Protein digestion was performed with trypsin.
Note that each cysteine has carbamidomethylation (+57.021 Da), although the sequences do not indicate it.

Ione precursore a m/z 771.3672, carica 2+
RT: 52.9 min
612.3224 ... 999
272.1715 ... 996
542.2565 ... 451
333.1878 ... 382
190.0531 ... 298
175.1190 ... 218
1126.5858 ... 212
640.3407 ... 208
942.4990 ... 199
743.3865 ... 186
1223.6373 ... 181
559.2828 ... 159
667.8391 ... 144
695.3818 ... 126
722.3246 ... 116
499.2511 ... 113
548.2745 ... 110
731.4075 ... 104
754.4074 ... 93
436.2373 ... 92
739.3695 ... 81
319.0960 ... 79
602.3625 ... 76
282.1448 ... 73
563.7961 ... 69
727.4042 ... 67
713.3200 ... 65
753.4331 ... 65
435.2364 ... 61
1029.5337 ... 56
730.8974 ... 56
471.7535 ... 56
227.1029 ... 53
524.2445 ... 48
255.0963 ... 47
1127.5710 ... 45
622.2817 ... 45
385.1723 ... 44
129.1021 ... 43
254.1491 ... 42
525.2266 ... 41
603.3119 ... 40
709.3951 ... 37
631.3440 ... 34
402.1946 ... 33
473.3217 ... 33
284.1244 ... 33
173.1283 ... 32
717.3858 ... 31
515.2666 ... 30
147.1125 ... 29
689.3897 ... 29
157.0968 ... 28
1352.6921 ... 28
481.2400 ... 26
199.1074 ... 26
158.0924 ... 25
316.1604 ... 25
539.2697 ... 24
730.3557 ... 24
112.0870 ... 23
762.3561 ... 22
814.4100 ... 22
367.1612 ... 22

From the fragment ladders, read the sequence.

The 2+ precursor at m/z 771.3672 corresponds to a neutral mass of 1540.720 Da.

The y series goes from the C-terminus, and its starting value is water plus a proton (19.018):
y1 147.1125: +128.0947 = K
y? 473.3217: +326.2092 = a gap that this step does not resolve
y? 602.3625: +129.0408 = E
y? 717.3858: +115.0233 = D
y? 942.4990: +225.1132 = maybe P + Q; order not shown
y? 1029.5337: +87.0347 = S
y? 1126.5858: +97.0521 = P
y? 1223.6373: +97.0515 = P
y? 1352.6921: +129.0548 = E
MH+ exceeds the last y ion by 189.04, corresponding to M(+15.99) with the terminal +42.01

b series read N-terminus first; origin at a proton (1.007):
b1 190.0531: +189.0458 = M(+15.99) with the terminal +42.01
b2 319.0960: +129.0429 = E

That gives [+42.0106]-M[+15.9949]EPPS{225.1132}DE{326.2092}K; these steps do not settle the rest.

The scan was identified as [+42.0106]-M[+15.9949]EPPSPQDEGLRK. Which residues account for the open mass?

225.1132 Da is PQ, whose residues add up to 225.111.
326.2092 Da is GLR, whose residues add up to 326.207.
Peptide mass: 1540.719 Da (calculated).

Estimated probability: 99%
Peak labels:
- imm R-NH3, 112.0870
- y1-H2O+, 129.1021
- y1+, 147.1125
- b1+, 190.0531
- b2-CH4SO+, 255.0963
- internal PPS, 282.1448
- b2+, 319.0960
- y8++, 471.7535
- y4+, 473.3217
- y9++, 515.2666
- internal PSPQD, 525.2266
- y10++, 563.7961
- y5+, 602.3625
- y11-H2O++, 603.3119
- y11++, 612.3224
- internal PPSPQD, 622.2817
- y12-H2O++, 667.8391
- y6+, 717.3858
- p-CH4SO++, 739.3695
- p-H2O++, 762.3561
- y8+, 942.4990
- y9+, 1029.5337
- y10+, 1126.5858
- y11+, 1223.6373
- y12+, 1352.6921